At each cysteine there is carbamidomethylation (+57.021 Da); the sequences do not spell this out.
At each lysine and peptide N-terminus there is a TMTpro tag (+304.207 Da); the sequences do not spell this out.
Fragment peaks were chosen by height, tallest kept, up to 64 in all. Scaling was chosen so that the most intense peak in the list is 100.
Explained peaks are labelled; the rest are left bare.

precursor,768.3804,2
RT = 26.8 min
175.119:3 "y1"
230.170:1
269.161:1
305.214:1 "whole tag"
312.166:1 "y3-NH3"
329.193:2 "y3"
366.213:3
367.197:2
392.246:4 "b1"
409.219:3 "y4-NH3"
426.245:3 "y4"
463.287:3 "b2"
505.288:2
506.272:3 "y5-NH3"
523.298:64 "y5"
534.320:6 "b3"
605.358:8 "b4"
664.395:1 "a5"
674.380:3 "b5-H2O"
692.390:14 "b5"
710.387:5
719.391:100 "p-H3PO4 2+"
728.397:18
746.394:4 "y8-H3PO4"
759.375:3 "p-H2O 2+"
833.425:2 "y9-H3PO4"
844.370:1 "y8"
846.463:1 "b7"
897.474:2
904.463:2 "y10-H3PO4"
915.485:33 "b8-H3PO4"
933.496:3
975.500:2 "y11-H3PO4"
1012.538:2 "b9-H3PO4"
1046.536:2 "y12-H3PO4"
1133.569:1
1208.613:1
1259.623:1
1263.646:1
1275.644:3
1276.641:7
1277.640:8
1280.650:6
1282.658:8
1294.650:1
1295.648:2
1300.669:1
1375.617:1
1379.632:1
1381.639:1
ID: SAAASPGS[Phospho]PPPGR
P(correct): 99%
Modified residues: phosphorylation on S8
Chemical formula: C56[13C]7H104N17[15N]2O23P
Calculated mass: 1534.7466 Da
Backbone bonds with an ion: 10 of 12
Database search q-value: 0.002
Protein: Serine/threonine-protein kinase 32C (STK32C, Q86UX6)
Neutral mass: 1534.746 Da

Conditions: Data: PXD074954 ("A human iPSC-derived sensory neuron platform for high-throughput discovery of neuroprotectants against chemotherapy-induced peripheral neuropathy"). The specimen is from Homo sapiens. Conditions of this sample: run type: fraction series; extract: Fe-NTA phosphopeptide enrichment; fraction: 21. Protease for the digest: trypsin. Which instrument and fragmentation? Orbitrap Ascend and HCD.